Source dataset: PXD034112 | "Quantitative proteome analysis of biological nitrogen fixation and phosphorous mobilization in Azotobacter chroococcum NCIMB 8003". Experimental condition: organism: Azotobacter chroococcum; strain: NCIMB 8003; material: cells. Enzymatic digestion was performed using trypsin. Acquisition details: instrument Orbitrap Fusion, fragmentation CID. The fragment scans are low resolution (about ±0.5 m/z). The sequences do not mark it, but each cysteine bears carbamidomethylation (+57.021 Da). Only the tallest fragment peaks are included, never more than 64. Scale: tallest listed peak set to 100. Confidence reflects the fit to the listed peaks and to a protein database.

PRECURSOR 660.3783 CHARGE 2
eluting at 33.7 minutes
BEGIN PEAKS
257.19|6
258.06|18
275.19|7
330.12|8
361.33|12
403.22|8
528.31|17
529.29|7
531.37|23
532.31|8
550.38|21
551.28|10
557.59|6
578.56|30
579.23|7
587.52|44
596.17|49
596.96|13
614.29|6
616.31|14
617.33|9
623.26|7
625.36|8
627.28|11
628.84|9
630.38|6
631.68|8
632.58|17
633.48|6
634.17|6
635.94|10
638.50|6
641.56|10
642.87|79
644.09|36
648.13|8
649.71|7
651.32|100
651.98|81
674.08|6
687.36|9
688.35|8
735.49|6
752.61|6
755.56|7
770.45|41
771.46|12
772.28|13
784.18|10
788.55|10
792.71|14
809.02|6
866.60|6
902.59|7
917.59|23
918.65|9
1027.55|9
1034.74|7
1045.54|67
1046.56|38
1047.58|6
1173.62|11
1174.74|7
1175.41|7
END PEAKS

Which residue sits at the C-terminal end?
K, that is, lysine.

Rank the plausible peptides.
ERLELEFKQK
Probability correct: 0.99
Other candidates: none found

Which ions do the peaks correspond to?
y2: 275.19
y3: 403.22
y4: 550.38
y8: 1034.74
y9(2+): 596.17
b4: 528.31
b6: 770.45
b7: 917.59
b8: 1045.54
b9: 1173.62
b9(2+): 587.52
y2-18: 257.19
b8-18: 1027.55
a2 or y2-17: 258.06
prec-18(2+): 651.32
b4 M+1: 529.29
y4 M+1: 551.28
b6 M+1: 771.46
b7 M+1: 918.65
b8 M+1: 1046.56
b9 M+1: 1174.74

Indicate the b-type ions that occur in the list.
b4, b6, b7, b8 and b9.

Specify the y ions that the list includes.
y2, y3, y4, y8 and y9.

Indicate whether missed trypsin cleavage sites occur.
2 missed, following R2 and K8.